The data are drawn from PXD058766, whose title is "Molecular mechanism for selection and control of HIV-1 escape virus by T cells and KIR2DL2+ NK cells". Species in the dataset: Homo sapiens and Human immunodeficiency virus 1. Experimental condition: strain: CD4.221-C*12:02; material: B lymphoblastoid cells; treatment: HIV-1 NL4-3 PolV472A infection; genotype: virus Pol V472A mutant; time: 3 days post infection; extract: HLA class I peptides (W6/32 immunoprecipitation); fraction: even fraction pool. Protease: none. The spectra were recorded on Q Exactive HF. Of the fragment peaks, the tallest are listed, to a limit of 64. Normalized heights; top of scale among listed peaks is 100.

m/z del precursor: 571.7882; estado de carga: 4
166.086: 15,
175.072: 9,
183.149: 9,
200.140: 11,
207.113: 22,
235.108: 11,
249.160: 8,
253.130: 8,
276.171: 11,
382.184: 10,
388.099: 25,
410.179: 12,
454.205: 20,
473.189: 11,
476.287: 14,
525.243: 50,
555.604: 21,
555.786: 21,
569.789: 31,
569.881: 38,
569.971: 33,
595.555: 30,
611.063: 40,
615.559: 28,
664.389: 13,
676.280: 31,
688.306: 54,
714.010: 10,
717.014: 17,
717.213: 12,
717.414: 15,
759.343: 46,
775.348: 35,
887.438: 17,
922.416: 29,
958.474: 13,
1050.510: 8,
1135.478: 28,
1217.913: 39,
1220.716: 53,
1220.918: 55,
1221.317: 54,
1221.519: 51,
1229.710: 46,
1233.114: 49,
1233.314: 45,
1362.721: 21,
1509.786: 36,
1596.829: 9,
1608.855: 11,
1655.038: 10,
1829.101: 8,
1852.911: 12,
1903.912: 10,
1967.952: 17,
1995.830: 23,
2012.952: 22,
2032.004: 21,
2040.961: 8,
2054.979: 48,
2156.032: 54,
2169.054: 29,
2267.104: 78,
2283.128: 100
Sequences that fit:
  KTSDDEVFKYLAKAYASNHP [very strong]
Formula: C103H154N26O33 | Theoretical neutral mass: 2283.1172 Da | Source protein: Carboxypeptidase D (CPD, O75976)
Peak annotations: y(2) at 253.130, y(4) at 454.205, y(5) at 525.243, y(6) at 688.306, y(7) at 759.343, y(8) at 887.438, y(9) at 958.474, y(12) at 1362.721, y(13) at 1509.786, y(14) at 1608.855, y(16) at 1852.911, y(17) at 1967.952, y(18) at 2054.979, y(19) at 2156.032, b(6) at 676.280, b(7) at 775.348, b(8) at 922.416, b(9) at 1050.510, b(14) at 1596.829, b(18) at 2032.004, b(19) at 2169.054, int(ASNH) at 410.179, int(KYLA) at 476.287